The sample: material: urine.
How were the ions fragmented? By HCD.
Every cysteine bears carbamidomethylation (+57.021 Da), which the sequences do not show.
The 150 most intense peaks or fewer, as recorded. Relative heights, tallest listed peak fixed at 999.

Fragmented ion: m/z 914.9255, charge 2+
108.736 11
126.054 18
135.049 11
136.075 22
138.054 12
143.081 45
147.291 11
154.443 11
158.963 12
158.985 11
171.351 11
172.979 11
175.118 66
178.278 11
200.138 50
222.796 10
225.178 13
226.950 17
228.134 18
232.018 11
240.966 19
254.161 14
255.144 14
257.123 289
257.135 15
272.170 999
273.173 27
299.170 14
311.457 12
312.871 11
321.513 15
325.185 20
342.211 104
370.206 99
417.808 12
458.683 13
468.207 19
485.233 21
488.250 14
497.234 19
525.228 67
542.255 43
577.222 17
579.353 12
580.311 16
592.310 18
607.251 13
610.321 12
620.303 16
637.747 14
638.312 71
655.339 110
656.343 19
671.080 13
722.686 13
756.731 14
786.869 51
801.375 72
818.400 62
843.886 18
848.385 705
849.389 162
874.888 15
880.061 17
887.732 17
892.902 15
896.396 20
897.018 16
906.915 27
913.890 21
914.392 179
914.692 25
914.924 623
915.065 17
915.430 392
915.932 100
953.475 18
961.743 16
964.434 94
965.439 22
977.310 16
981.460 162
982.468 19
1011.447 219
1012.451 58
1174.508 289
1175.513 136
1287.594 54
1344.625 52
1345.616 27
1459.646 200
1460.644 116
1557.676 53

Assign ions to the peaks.
y1 (175.118), y2 (272.170), y8 (848.385), y9 (1011.447), y10 (1174.508), y11 (1287.594), y12 (1344.625), y13 (1459.646), y14++ (786.869), y15++ (843.886), b2 (143.081), b3 (257.123), b4 (370.206), b5 (485.233), b6 (542.255), b7 (655.339), b8 (818.400), b9 (981.460), b15 (1557.676), y2-H2O (254.161), y2-NH3 (255.144), b5-NH3 (468.207), b6-NH3 (525.228), b7-NH3 (638.312), b8-NH3 (801.375), b9-NH3 (964.434), a4 (342.211), precursor++ (914.924), int. NL-CO (200.138), int. NL (228.134), int. ANL (299.170), int. GIYY (497.234), int. PGGSYD (577.222), Y immonium (136.075), y2 13C (273.173), b7 13C (656.343), y8 13C (849.389), precursor++ 13C (915.430), precursor++ 13C2 (915.932), b9-NH3 13C (965.439), b9 13C (982.468), y9 13C (1012.451), y10 13C (1175.513), y13 13C (1460.644)

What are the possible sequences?
AANLN(deam)GIYYPGGSYDPR
Estimated confidence: very strong